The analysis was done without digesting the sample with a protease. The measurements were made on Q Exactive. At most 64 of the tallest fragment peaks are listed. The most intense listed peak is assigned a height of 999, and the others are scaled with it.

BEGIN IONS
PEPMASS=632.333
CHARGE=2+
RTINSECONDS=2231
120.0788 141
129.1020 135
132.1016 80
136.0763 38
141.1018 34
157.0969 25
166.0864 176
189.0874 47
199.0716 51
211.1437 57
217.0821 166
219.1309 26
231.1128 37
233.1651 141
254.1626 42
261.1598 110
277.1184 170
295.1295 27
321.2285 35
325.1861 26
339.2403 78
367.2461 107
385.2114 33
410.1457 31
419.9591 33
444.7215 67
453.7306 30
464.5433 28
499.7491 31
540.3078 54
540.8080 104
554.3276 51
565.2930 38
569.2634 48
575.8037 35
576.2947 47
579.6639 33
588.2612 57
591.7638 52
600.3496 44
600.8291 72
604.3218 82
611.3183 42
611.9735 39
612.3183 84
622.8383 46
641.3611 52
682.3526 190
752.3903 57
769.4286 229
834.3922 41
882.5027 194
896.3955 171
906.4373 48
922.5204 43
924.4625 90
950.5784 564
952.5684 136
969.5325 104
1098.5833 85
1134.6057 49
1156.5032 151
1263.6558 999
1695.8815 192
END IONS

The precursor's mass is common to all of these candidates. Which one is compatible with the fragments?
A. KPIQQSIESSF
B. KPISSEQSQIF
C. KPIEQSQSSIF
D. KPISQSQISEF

Option D, KPISQSQISEF.

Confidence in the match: 99%
Ion assignments:
mz,ion
120.0788,Imm-F
166.0864,y1
277.1184,y2-H2O
295.1295,y2
321.2285,b3-H2O
339.2403,b3
385.2114,b7++
554.3276,b5
641.3611,b6
752.3903,b7-NH3
769.4286,b7
882.5027,b8
969.5325,b9
1098.5833,b10
1263.6558,precursor